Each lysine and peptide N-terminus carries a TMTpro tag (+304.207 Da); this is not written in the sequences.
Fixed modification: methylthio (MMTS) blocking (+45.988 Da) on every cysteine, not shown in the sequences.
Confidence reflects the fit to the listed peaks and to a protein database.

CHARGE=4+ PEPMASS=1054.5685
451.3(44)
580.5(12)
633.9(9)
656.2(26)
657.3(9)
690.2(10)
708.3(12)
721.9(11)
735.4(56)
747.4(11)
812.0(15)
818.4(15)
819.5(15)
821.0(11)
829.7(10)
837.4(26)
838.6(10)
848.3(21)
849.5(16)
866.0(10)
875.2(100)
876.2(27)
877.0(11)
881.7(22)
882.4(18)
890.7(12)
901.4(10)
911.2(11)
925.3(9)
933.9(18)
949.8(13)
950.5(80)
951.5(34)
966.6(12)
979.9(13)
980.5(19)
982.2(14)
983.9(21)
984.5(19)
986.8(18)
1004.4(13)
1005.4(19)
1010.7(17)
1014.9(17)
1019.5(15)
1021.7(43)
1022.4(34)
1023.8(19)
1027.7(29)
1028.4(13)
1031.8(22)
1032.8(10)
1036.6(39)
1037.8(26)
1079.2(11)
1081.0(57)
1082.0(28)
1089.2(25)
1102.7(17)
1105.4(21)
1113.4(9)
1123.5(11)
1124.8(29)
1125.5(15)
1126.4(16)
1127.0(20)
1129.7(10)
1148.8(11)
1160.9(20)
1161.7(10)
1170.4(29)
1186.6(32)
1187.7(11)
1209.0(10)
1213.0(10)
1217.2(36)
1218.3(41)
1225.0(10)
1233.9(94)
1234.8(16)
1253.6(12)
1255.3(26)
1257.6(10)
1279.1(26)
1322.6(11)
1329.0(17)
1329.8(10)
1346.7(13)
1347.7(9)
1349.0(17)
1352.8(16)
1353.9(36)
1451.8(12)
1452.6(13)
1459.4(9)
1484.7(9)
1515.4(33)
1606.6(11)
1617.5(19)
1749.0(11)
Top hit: ESVDLPEEKLPISDSPPDTQEIHVIEQEK with an M+1 precursor
Estimated confidence: 0.80
Close rivals: ESVDLPEEKLPISDSPPDTQ(+0.98)EIHVIEQEK, probability 0.05
Deamidation and a 13C precursor both add about 1 Da.
From protein: Protein ELYS (AHCTF1, Q8WYP5)
Species: Homo sapiens
Fragment assignments for the first candidate: y(1)+ = 451.3, y(2)+ = 580.5, b(4)+ = 735.4, b(9)++ = 818.4, y(11)++ = 829.7, y(4)+ = 837.4, y(4)+ 13C = 838.6, b(10)++ = 875.2, y(5)+ = 950.5, y(5)+ 13C = 951.5, y(14)++ = 984.5, b(13)++ = 1023.8, y(15)++ = 1027.7, b(14)++ = 1081.0, b(15)++ = 1124.8, y(7)+ = 1186.6, y(7)+ 13C = 1187.7, y(19)++ = 1233.9, b(18)++ = 1279.1, b(10)+ = 1749.0

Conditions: Sample origin: Homo sapiens. Digestion: trypsin. The instrument was Orbitrap Fusion Lumos, and the fragmentation method was CID. The fragment scans are low resolution (about ±0.5 m/z).